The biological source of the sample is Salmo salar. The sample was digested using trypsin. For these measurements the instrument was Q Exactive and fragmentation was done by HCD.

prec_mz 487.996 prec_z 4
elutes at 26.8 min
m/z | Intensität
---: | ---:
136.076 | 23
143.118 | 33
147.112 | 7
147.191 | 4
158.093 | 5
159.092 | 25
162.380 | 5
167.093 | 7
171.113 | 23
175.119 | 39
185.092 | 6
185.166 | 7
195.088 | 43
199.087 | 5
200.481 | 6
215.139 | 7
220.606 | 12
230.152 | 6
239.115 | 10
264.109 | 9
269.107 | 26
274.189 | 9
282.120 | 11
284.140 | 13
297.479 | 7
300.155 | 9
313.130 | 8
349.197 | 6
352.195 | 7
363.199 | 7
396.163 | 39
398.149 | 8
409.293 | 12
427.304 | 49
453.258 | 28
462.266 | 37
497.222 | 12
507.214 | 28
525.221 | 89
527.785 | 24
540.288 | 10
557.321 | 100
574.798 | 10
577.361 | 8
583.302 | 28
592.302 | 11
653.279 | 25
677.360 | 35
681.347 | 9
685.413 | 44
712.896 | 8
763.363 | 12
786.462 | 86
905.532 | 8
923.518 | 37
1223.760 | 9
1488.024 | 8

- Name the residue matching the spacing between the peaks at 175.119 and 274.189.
  Here the gap is 99.070, a match for valine (V) with its residue mass of 99.068.

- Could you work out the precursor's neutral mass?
  It comes to 1947.955 Da, via (m/z − 1.00728) × 4.

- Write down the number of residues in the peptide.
  It has 17 residues.

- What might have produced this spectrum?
  HGSWGAGLEMHTKPWVR [high, 99%]

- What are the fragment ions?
  - 557.32: y4
- 525.22: b5
- 786.46: y6
- 685.41: y5
- 195.09: b2
- 175.12: y1
- 462.27: y7 2+
- 923.52: y7
- 677.36: y11 2+
- 143.12: int. GL-CO
- 583.30: y9-H2O 2+
- 507.21: b5-H2O
- 453.26: y7-H2O 2+
- 269.11: int. MH
- 653.28: b7
- 159.09: imm(W)
- 527.79: y8 2+
- 171.11: int. GL
- 284.14: int. PW
- 592.30: y9 2+
- 282.12: b3
- 239.12: int. HT
- 540.29: y4-NH3
- 274.19: y2
- 300.16: int. GLE
- 264.11: b3-H2O
- 398.15: int. EMH
- 352.20: y8 3+
- 167.09: a2
- 230.15: int. TK
- 158.09: y1-NH3

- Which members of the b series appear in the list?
  b2, b3, b5 and b7.

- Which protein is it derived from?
  Betaine--homocysteine S-methyltransferase 1 (bhmt, A0A1S3LST5), residues 325 to 341.

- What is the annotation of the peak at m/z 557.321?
  Identity of m/z 557.321: y4 - the last 4 residues (PWVR), charge 1+.

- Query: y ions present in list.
  y1, y2, y4, y5, y6, y7, y8, y9 and y11.